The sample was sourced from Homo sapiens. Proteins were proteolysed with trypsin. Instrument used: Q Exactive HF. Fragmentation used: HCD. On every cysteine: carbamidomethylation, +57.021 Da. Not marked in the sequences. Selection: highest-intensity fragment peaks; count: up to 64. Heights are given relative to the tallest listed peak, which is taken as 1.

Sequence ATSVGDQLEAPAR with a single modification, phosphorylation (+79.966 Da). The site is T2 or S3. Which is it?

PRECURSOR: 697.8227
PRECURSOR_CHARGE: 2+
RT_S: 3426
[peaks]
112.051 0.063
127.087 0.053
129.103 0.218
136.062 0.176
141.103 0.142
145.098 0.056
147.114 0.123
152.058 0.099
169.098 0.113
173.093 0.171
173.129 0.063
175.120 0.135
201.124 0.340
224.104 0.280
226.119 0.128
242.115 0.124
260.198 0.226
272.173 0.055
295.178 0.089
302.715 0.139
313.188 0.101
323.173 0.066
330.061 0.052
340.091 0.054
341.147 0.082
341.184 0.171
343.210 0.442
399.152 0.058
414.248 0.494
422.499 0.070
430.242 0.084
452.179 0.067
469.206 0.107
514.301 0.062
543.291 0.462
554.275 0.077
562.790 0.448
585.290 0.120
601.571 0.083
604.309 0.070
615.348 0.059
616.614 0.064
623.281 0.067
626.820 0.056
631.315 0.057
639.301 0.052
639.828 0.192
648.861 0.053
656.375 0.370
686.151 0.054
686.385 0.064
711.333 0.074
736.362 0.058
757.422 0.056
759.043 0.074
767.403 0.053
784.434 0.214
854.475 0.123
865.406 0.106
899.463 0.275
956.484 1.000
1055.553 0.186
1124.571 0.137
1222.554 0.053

What is seen for b(2) at 173.093 and y(11) at 1222.554 fits S3 and does not fit T2. Modification site S3, peptide ATS[+79.9663]VGDQLEAPAR.

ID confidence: near certain, 99%
Peak identities: int. AP-CO at 141.103; a(2) at 145.098; int. AP at 169.098; b(2) at 173.093; y(1) at 175.120; b(3)-H3PO4 at 242.115; b(3) at 340.091; b(4)-H3PO4 at 341.184; y(3) at 343.210; y(4) at 414.248; y(5) at 543.291; y(11)-H3PO4^2 at 562.790; y(6) at 656.375; y(7)-NH3 at 767.403; y(7) at 784.434; y(8) at 899.463; y(9) at 956.484; y(10) at 1055.553; y(11)-H3PO4 at 1124.571; y(11) at 1222.554